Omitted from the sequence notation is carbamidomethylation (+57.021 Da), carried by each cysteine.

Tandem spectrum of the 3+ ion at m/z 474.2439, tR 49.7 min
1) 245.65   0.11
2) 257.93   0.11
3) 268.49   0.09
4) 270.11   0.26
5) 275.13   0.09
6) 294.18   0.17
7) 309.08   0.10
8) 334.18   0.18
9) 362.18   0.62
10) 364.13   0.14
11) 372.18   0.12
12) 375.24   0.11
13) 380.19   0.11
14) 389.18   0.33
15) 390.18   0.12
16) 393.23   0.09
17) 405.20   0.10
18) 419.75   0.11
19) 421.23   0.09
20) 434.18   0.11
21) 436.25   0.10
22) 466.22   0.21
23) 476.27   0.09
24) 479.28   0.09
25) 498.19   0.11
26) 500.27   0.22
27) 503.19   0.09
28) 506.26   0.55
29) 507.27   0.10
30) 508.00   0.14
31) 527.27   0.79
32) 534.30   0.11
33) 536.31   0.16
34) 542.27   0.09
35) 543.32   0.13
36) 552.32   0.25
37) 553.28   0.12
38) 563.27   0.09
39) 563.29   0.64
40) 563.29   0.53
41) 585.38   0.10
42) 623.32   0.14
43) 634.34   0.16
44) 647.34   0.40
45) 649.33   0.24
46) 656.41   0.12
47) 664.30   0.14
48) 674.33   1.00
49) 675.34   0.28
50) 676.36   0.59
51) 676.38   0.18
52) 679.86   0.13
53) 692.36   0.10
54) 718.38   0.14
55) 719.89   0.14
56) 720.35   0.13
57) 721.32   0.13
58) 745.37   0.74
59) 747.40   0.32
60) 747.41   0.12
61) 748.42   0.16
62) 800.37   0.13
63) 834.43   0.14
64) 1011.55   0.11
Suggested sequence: HIEFFAIGPDFK
Confidence: highly likely
Other contenders: nothing close
Matched intensity: 42%; Cleavages seen: 7 of 11; Order taken from the database: H1-E3, P9-D10, F11-K12
Identified fragments:
b5 674.33
b4 527.27
b6 745.37
y5 563.29
b3-18 362.18
y6 676.36
y4 506.26
y7 747.40
GPD internal 270.11
y2 294.18
b3 380.19

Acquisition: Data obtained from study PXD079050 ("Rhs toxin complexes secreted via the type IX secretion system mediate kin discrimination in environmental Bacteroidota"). This one is from Chryseobacterium nematophagum. The proteins were cleaved with trypsin. Instrument | timsTOF HT.